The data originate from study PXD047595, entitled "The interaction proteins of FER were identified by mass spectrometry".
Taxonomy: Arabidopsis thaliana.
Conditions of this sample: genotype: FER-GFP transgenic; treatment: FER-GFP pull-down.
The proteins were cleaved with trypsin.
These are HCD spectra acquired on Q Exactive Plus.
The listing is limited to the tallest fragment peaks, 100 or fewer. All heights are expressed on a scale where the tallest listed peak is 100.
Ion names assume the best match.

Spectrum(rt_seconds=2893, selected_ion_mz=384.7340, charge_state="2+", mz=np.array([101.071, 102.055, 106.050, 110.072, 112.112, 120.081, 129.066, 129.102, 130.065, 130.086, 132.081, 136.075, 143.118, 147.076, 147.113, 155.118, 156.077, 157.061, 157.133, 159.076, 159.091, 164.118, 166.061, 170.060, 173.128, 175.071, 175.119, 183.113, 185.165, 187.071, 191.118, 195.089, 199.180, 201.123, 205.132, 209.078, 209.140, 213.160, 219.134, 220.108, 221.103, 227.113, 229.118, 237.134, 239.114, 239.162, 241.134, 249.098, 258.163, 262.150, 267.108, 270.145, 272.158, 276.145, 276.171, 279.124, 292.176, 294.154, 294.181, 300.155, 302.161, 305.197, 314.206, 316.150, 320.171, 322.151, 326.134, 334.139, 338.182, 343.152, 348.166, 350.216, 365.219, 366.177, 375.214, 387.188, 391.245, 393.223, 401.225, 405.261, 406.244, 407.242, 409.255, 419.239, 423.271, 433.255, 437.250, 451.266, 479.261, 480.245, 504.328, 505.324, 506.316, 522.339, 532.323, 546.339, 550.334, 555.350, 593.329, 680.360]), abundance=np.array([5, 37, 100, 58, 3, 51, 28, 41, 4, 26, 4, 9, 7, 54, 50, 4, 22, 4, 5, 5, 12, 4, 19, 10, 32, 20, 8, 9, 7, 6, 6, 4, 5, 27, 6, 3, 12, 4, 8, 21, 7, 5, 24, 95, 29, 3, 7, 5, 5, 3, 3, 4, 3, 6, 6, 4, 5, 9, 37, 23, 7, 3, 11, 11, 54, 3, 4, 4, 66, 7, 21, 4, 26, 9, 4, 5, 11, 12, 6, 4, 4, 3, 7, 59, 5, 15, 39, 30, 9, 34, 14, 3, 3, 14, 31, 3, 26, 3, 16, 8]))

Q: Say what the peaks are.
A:
106.050,y(1)
219.134,y(2)
237.134,b(2)
338.182,b(3)
437.250,b(4)
550.334,b(5)
201.123,y(2)-H2O
314.206,y(3)-H2O
320.171,b(3)-H2O
419.239,b(4)-H2O
209.140,a(2)
409.255,a(4)
522.339,a(5)
451.266,internal-HTVL
110.072,imm(H)

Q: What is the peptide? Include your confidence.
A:
#1 VHTVLIS, probability 0.95

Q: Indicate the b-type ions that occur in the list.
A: b2, b3, b4 and b5.

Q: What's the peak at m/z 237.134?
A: m/z 237.134 corresponds to b(2), i.e. the first 2 residues (VH), charge 1+.

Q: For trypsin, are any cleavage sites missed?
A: Count: 0.